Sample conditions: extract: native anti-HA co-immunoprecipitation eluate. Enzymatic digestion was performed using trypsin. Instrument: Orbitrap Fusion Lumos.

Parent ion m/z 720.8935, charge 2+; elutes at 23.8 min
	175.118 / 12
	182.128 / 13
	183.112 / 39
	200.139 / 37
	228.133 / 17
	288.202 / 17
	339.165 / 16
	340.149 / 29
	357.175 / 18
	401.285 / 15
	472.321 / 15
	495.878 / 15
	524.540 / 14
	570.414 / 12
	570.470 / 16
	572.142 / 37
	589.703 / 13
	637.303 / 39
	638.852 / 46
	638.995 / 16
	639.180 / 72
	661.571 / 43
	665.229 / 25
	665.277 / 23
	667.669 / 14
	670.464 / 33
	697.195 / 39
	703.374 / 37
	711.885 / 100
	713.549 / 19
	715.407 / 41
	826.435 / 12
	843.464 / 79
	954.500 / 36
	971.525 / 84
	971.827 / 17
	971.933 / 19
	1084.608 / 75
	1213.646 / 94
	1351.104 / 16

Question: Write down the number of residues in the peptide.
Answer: It has 12 residues.

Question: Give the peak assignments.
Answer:
  175.118 y(1)
  200.139 a(2)
  228.133 b(2)
  288.202 y(2)
  339.165 b(3)-H2O
  340.149 b(3)-NH3
  357.175 b(3)
  401.285 y(3)
  472.321 y(4)
  711.885 parent-H2O++
  715.407 y(6)
  826.435 y(7)-NH3
  843.464 y(7)
  954.500 y(8)-NH3
  971.525 y(8)
  1084.608 y(9)
  1213.646 y(10)

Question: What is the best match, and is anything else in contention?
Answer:
#1 QVELQQNEAILR - 99%

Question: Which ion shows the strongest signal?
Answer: The ion at m/z 711.885 is parent-H2O++, corresponding to the whole peptide after loss of water.

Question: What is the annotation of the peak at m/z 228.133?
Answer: Peak at m/z 228.133, assigned b(2): the first 2 residues (QV), charge 1+.